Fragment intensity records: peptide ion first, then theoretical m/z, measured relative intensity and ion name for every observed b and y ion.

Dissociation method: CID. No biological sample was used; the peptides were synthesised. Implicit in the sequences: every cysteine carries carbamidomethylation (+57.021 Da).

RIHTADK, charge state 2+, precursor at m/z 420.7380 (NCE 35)
147.113  4116 = y1
254.653  773 = b4++
262.140  3171 = y2
270.192  948 = b2
286.145  914 = y5++
290.172  496 = b5++
333.177  1208 = y3
347.685  4079 = b6++
407.251  3725 = b3
434.225  1058 = y4
508.299  1197 = b4
571.283  571 = y5
579.336  5024 = b5
684.367  882 = y6
694.363  9999 = b6

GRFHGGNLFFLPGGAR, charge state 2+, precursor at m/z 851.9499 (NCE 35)
246.156  74 = y2
303.178  435 = y3
360.199  682 = y4
361.198  467 = b3
420.217  433 = b8++
457.252  6845 = y5
489.282  624 = y9++
493.751  805 = b9++
498.257  1023 = b4
546.303  198 = y10++
555.279  565 = b5
567.286  1410 = b10++
570.336  2617 = y6
603.325  671 = y12++
612.300  476 = b6
623.828  1300 = b11++
671.854  3764 = y13++
672.354  2052 = b12++
700.865  1268 = b13++
717.404  3020 = y7
726.343  1610 = b7
729.375  1069 = b14++
745.389  1262 = y14++
764.894  855 = b15++
823.439  3181 = y15++
839.427  919 = b8
864.473  3496 = y8
977.557  2009 = y9
986.495  1658 = b9
1091.600  1593 = y10
1133.564  3320 = b10
1148.621  2514 = y11
1205.643  7587 = y12
1246.648  9999 = b11
1342.702  2442 = y13
1343.701  1549 = b12
1400.722  1197 = b13
1457.744  309 = b14
1489.770  3230 = y14
1528.781  2600 = b15

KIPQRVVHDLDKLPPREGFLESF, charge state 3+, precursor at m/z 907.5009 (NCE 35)
253.118  9 = y2
312.203  35 = b5++
339.239  102 = b3
382.161  123 = y3
411.271  46 = b7++
467.298  36 = b4
479.801  79 = b8++
495.245  27 = y4
537.314  373 = b9++
541.269  21 = y9++
589.796  989 = y10++
593.856  388 = b10++
623.399  68 = b5
642.313  1001 = y5
646.338  104 = y11++
651.370  2553 = b11++
699.335  303 = y6
710.385  787 = y12++
715.417  2134 = b12++
722.467  273 = b6
767.899  224 = y13++
771.959  7636 = b13++
820.486  659 = b14++
821.536  613 = b7
824.441  2834 = y14++
828.377  88 = y7
881.954  255 = y15++
950.484  210 = y16++
958.594  370 = b8
984.479  248 = y8
1000.018  111 = y17++
1011.584  330 = b17++
1040.095  196 = b18++
1049.552  104 = y18++
1073.621  1234 = b9
1081.531  583 = y9
1127.603  97 = y19++
1170.171  869 = b20++
1178.584  9999 = y10
1186.705  113 = b10
1191.632  33 = y20++
1234.692  1009 = b21++
1240.158  3711 = y21++
1278.208  133 = b22++
1291.668  1384 = y11
1296.700  192 = y22++
1301.732  997 = b11
1419.763  486 = y12
1429.827  52 = b12
1534.790  208 = y13
1542.911  230 = b13
1647.874  133 = y14
1762.901  38 = y15

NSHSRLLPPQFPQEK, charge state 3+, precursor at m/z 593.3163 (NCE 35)
202.082  118 = b2
213.590  67 = b4++
251.137  89 = y4++
276.155  222 = y2
291.641  511 = b5++
324.671  172 = y5++
339.141  612 = b3
348.183  2082 = b6++
404.725  6005 = b7++
426.173  82 = b4
437.227  884 = y7++
453.251  2163 = b8++
485.753  9999 = y8++
501.267  1232 = y4
501.778  700 = b9++
542.295  456 = y9++
582.274  1348 = b5
598.837  54 = y10++
639.341  455 = b11++
648.335  839 = y5
676.888  312 = y11++
695.358  1339 = b6
720.404  1662 = y12++
751.897  274 = b13++
776.394  1187 = y6
788.933  4077 = y13++
808.442  6083 = b7
816.418  770 = b14++
832.449  546 = y14++
873.446  2627 = y7
905.495  127 = b8
970.499  4138 = y8
1002.548  11 = b9
1083.583  84 = y9
1130.607  24 = b10
1196.667  19 = y10
1277.675  40 = b11

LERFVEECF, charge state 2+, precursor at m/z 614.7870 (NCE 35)
243.134  332 = b2
323.190  20 = b5++
326.117  4157 = y2
387.711  69 = b6++
399.235  1601 = b3
452.232  427 = b7++
455.159  1876 = y3
532.247  9999 = b8++
546.303  768 = b4
558.245  168 = y8++
584.202  2588 = y4
645.372  5912 = b5
683.271  488 = y5
774.414  4951 = b6
830.339  1296 = y6
903.457  6908 = b7
986.440  935 = y7
1063.488  2031 = b8
1115.483  37 = y8

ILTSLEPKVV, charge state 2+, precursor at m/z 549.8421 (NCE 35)
217.155  470 = y2
227.175  2444 = b2
286.176  8 = y5++
328.223  901 = b3
342.718  54 = y6++
345.250  314 = y3
386.234  14 = y7++
415.255  483 = b4
436.758  1173 = y8++
442.302  5336 = y4
491.303  4399 = b9++
493.300  199 = y9++
528.339  1866 = b5
571.345  3117 = y5
657.382  2575 = b6
684.429  1601 = y6
754.435  175 = b7
771.461  2287 = y7
872.509  9999 = y8
882.529  1853 = b8
981.598  3361 = b9
985.593  319 = y9